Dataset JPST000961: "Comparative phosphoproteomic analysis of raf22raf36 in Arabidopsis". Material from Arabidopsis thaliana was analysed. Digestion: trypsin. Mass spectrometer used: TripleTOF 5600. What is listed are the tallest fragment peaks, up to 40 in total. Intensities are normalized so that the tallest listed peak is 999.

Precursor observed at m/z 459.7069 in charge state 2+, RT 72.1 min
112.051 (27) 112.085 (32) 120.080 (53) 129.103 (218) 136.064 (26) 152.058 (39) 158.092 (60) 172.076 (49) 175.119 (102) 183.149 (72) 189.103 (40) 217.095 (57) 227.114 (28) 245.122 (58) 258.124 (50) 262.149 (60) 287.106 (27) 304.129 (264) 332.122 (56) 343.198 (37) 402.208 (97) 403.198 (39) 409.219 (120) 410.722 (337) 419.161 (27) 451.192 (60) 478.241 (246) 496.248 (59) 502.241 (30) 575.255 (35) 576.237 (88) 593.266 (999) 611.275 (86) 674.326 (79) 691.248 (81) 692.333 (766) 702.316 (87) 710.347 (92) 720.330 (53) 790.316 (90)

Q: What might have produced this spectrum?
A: KVDS[Phospho]FSR
Confidence: near certain, 99%

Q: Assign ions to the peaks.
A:
mz,ion
120.080,F immonium
158.092,y1-NH3
175.119,y1
245.122,y2-NH3
262.149,y2
343.198,b3
409.219,y3
410.722,precursor-H3PO4²⁺
451.192,precursor-NH3²⁺
478.241,y4-H3PO4
593.266,y5-H3PO4
691.248,y5
692.333,y6-H3PO4
790.316,y6

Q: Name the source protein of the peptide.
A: Calmodulin-binding transcription activator 2 (CAMTA2, Q6NPP4), residues 407 to 413 (other genes whose proteins hold it: 2).

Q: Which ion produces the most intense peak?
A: m/z 593.266 is assigned as y5-H3PO4, that is, the last 5 residues (DSFSR), charge 1+ after loss of phosphoric acid.

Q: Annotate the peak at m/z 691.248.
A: Peak m/z 691.248 -> y5: the last 5 residues (DSFSR), charge 1+.